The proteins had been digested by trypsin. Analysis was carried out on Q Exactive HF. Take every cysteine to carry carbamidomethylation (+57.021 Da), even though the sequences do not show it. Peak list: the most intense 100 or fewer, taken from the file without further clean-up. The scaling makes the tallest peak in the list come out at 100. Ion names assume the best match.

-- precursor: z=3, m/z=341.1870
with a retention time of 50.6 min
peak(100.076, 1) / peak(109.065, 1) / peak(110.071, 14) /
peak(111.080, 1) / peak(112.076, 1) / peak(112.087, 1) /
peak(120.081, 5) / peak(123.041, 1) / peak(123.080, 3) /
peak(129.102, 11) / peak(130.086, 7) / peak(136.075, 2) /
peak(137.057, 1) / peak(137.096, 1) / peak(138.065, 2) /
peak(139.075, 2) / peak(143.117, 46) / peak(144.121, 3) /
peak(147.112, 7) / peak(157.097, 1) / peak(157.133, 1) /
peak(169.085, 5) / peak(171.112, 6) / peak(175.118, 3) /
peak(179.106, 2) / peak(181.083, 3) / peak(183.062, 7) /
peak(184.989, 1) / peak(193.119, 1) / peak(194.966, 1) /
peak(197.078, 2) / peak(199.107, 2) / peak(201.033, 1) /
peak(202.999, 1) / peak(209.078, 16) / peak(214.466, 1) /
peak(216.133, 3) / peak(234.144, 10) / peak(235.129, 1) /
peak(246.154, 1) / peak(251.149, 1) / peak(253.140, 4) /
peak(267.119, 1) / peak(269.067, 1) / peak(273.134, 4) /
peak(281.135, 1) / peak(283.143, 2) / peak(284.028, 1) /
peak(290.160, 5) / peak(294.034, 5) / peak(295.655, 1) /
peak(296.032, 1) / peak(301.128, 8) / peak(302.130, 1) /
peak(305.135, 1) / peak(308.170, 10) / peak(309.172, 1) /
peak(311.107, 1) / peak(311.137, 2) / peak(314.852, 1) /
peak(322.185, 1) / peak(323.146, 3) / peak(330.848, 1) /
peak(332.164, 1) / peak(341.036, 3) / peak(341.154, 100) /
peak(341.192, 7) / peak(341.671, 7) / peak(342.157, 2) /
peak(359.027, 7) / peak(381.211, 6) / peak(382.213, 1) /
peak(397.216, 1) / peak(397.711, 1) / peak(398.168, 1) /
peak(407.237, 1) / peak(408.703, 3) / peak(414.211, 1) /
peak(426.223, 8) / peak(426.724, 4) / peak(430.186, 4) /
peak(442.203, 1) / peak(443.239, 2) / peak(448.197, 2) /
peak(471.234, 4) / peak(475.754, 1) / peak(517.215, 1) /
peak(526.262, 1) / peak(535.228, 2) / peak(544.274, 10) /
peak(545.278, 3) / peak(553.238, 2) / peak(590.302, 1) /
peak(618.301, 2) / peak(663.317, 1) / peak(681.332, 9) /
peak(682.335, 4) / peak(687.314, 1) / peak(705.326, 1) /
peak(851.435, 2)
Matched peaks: y1 147.112 | y2 234.144 | y3 381.211 | y4 544.274 | y5 681.332 | y6(2+) 397.711 | y7 851.435 | y7(2+) 426.223 | y8(2+) 475.754 | b2 171.112 | y1-H2O 129.102 | y1-NH3 130.086 | y2-H2O 216.133 | y4-H2O 526.262 | y5-H2O 663.317 | y5-H2O(2+) 332.164 | a2 143.117 | int. VG 157.097 | int. LH 251.149 | int. HY-CO 273.134 | int. YF-CO 283.143 | int. HY 301.128 | int. GLH 308.170 | int. YF 311.137 | int. YFS 398.168 | int. VGLH 407.237 | int. LHY 414.211 | int. HYF 448.197 | int. GLHY 471.234 | int. HYFS 535.228 | imm. H 110.071 | imm. F 120.081 | imm. Y 136.075 | a2 iso1 144.121 | int. HY iso1 302.130 | int. GLH iso1 309.172 | y3 iso1 382.213 | y7(2+) iso1 426.724 | y4 iso1 545.278 | y5 iso1 682.335
First choice: AVGLHYFSK - 99%
Elemental formula: C49H72N12O12
Theoretical neutral mass: 1020.5393 Da
Matched intensity: 47%
Bonds covered: 8 of 8
Residues whose order the peaks leave open: none